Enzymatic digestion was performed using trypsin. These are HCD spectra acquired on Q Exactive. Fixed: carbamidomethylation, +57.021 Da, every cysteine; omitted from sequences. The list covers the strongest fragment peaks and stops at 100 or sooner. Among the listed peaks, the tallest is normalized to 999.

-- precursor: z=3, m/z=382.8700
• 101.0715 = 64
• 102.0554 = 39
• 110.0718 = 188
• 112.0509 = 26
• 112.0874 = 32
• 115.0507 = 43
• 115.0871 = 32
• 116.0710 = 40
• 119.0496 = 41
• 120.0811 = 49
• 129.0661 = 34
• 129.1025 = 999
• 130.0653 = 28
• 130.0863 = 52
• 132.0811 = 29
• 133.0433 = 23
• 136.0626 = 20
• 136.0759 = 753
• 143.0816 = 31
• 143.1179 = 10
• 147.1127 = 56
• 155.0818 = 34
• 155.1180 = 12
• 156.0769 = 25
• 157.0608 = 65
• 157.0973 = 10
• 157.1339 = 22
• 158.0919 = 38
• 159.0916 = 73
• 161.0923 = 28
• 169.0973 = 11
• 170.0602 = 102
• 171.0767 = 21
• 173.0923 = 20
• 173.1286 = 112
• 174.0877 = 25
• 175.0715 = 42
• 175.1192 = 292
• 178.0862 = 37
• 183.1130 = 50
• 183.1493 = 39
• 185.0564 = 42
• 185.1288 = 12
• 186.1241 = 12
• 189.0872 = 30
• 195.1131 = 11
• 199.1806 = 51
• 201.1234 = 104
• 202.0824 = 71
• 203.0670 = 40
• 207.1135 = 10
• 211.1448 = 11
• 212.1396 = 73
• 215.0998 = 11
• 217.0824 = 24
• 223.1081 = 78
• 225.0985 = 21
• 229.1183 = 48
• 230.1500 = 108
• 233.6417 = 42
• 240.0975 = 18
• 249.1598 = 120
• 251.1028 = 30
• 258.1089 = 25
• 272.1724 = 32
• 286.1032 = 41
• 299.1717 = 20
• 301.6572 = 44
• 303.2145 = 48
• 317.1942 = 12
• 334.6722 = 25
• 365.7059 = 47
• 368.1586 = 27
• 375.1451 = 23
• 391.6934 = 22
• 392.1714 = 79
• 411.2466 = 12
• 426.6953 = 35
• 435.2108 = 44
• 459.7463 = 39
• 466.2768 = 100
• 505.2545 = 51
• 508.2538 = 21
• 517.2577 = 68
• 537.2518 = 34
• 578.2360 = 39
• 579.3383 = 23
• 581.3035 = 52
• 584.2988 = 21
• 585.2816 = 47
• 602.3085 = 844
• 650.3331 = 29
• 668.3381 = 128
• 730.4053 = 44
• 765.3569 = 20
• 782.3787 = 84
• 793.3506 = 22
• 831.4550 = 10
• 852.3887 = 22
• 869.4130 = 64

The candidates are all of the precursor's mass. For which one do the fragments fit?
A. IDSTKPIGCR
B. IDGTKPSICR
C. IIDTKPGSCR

A.

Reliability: confident
Annotated peaks: y1 (175.12), y3 (392.17), y4 (505.25), y5 (602.31), y5^2+ (301.66), y6 (730.41), y6^2+ (365.71), y7 (831.46), y8^2+ (459.75), y9^2+ (517.26), b2 (229.12), y1-NH3 (158.09), y3-NH3 (375.15), y5-NH3 (585.28), y9-H2O^2+ (508.25), a2 (201.12), Imm-R-NH3 (112.09), Imm-C(cam) (133.04)